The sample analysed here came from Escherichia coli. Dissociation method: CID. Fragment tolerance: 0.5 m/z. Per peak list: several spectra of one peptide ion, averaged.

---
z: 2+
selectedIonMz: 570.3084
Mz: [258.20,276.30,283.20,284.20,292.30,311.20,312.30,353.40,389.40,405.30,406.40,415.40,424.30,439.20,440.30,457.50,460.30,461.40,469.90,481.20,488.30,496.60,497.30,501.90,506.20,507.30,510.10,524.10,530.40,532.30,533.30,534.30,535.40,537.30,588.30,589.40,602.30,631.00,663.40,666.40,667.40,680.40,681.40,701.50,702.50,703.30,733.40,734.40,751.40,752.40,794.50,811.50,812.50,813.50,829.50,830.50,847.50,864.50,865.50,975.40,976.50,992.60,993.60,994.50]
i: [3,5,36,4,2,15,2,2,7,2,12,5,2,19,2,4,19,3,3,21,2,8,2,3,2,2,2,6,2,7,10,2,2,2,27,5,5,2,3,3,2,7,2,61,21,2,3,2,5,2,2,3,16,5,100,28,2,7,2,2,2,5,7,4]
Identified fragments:
m/z 276.30: y2 +EK
m/z 389.40: y3 +I
m/z 460.30: y4 +A
m/z 588.30: y5 +Q
m/z 701.50: y6 +L
m/z 829.50: y7 +Q
m/z 415.40: y7^2
m/z 992.60: y8 +Y
m/z 311.20: b2 +FY
m/z 439.20: b3 +Q
m/z 680.40: b5 +LQ
m/z 751.40: b6 +A
m/z 864.50: b7 +I
m/z 993.60: b8 +E
m/z 258.20: y2-H2O
m/z 811.50: y7-H2O
m/z 812.50: y7-NH3
m/z 406.40: y7-H2O^2
m/z 663.40: b5-NH3
m/z 733.40: b6-H2O
m/z 847.50: b7-NH3
m/z 283.20: a2
m/z 440.30: b3 M+1
m/z 461.40: y4 M+1
m/z 589.40: y5 M+1
m/z 681.40: b5 M+1
m/z 702.50: y6 M+1
m/z 752.40: b6 M+1
m/z 813.50: y7-NH3 M+1
m/z 830.50: y7 M+1
m/z 865.50: b7 M+1
m/z 994.50: b8 M+1
Best match: FYQLQAIEK (prob. 99%)
Modifications: none | Share of listed intensity explained: 79% | Species: Escherichia coli | Order not fixed by the main ion series: none